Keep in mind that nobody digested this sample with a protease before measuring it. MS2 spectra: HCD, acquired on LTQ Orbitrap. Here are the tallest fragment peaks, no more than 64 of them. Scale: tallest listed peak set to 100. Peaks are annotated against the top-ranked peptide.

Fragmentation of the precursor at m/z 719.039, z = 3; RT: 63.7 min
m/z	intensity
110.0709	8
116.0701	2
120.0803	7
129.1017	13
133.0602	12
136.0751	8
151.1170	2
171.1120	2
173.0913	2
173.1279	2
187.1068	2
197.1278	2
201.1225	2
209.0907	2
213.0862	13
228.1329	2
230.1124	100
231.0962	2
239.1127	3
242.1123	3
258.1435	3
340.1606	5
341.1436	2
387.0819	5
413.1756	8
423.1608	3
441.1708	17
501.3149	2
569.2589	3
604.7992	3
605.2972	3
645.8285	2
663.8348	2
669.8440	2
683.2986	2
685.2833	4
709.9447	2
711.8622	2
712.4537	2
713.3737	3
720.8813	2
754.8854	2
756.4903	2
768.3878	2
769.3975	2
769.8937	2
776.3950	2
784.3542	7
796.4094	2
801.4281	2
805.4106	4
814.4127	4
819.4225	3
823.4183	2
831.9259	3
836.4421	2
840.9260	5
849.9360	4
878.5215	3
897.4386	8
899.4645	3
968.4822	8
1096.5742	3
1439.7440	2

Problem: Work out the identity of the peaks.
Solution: y1 at 133.0602 | y2 at 230.1124 | b4 at 441.1708 | b6 at 685.2833 | b7 at 784.3542 | b8 at 897.4386 | b9 at 968.4822 | b10 at 1096.5742 | b12²⁺ at 663.8348 | b13 at 1439.7440 | b15²⁺ at 814.4127 | b16²⁺ at 849.9360 | b17²⁺ at 899.4645 | y2-NH3 at 213.0862 | y3-H2O at 340.1606 | y3-NH3 at 341.1436 | b4-H2O at 423.1608 | b13-NH3²⁺ at 711.8622 | b14-H2O²⁺ at 754.8854 | b15-H2O²⁺ at 805.4106 | b16-H2O²⁺ at 840.9260 | a4 at 413.1756 | AV internal at 171.1120 | TA internal at 173.0913 | LS-CO internal at 173.1279 | LS internal at 201.1225 | VQ internal at 228.1329 | TE internal at 231.0962 | TH internal at 239.1127 | immonium H at 110.0709 | immonium F at 120.0803

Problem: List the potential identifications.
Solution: SDTHPFVIAKTELSTAVQPN
Confidence: 0.99
Competing matches: none

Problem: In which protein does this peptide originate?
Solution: Versican core protein (VCAN, P13611), residues 1449 to 1468.

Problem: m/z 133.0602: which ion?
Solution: The ion y1 gives the peak at m/z 133.0602; it corresponds to the last residue (N), charge 1+.